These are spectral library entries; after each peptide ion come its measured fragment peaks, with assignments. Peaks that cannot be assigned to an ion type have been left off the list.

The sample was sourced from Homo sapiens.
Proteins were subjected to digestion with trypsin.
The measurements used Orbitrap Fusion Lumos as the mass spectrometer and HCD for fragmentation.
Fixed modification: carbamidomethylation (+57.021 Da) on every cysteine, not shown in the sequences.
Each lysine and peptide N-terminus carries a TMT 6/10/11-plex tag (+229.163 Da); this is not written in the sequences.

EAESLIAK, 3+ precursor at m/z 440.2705
230.170	14	whole tag
331.218	2	a(1)
359.213	10	b(1)
376.276	38	y(1)
402.256	3	a(2)
430.250	13	b(2)
447.313	100	y(2)
531.298	6	a(3)
559.293	36	b(3)
560.397	23	y(3)
618.330	14	a(4)
628.314	32	b(4)-18
646.324	76	b(4)
731.413	16	a(5)
741.397	10	b(5)-18
759.408	28	b(5)
Certainty: 99%

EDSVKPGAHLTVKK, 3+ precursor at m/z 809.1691
110.071	12	Imm-H
230.171	100	whole tag
376.276	42	y(1)
474.242	30	b(2)
509.308	22	b(5)^2
621.862	23	b(8)^2
660.347	20	b(4)
690.397	59	b(9)^2
704.960	46	y(9)^2
733.543	44	y(2)
803.171	42	parent-18^3
933.658	39	y(4)
976.647	41	y(12)^2
1017.604	52	b(5)
Certainty: 99%

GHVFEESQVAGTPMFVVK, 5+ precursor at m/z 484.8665
120.080	59	Imm-F
201.105	15	int. PM-28
229.100	14	int. PM
230.170	14	whole tag
262.162	7	b(3)^2
335.697	10	b(4)^2
376.170	11	int. PMF
376.276	87	y(1)
400.219	30	b(5)^2
424.251	27	b(2)
464.740	39	b(6)^2
475.344	100	y(2)
495.324	5	a(3)
499.250	27	b(7)-18^2
508.259	25	b(7)^2
523.318	31	b(3)
563.279	37	b(8)-18^2
572.285	51	b(8)^2
574.412	34	y(3)
613.311	5	b(9)-17^2
621.819	31	b(9)^2
657.337	9	b(10)^2
670.387	16	b(4)
685.847	7	b(11)^2
721.480	22	y(4)
727.368	8	b(12)-18^2
799.429	13	b(5)
852.521	6	y(5)
928.469	8	b(6)
997.492	7	b(7)-18
1015.500	6	b(7)
1143.558	6	b(8)
Certainty: 99%

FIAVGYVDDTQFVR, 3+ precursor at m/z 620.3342
120.081	3	Imm-F
136.076	66	Imm-Y
175.119	14	y(1)
193.097	11	int. GY-28
215.103	2	int. VD
221.092	3	int. GY
230.114	3	int. TQ
230.170	7	whole tag
274.188	5	y(2)
349.245	3	a(1)
377.240	15	b(1)
404.230	4	y(3)-17
421.257	9	y(3)
462.328	4	a(2)
490.324	26	b(2)
532.289	2	y(4)-17
533.366	4	a(3)
549.315	8	y(4)
561.360	67	b(3)
632.435	4	a(4)
650.362	33	y(5)
660.429	26	b(4)
717.449	100	b(5)
747.379	3	y(6)-18
765.389	28	y(6)
862.404	8	y(7)-18
880.420	66	y(7)
961.471	4	y(8)-18
979.484	26	y(8)
1142.541	4	y(9)
1199.564	7	y(10)
Certainty: 99%

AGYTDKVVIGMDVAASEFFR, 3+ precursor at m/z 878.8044
120.080	20	Imm-F
175.118	39	y(1)
230.170	87	whole tag
452.227	14	y(3)-17
469.256	27	y(3)
547.814	60	b(6)^2
597.350	100	b(7)^2
646.885	92	b(8)^2
703.427	32	b(9)^2
731.939	19	b(10)^2
737.366	80	b(5)
756.375	13	y(6)
827.411	22	y(7)
854.971	75	b(12)^2
855.471	97	b(12)^2 M+1
873.138	18	parent-17^3
904.503	20	b(13)^2
905.009	27	b(13)^2 M+1
926.471	68	y(8)
940.020	16	b(14)^2
940.523	36	y(15)-18^2
949.523	42	y(15)^2
950.025	68	y(15)^2 M+1
1041.487	18	y(9)
1229.567	70	y(11)
1342.645	40	y(12)
1441.718	26	y(13)
1442.712	30	y(13) M+1
Certainty: 99%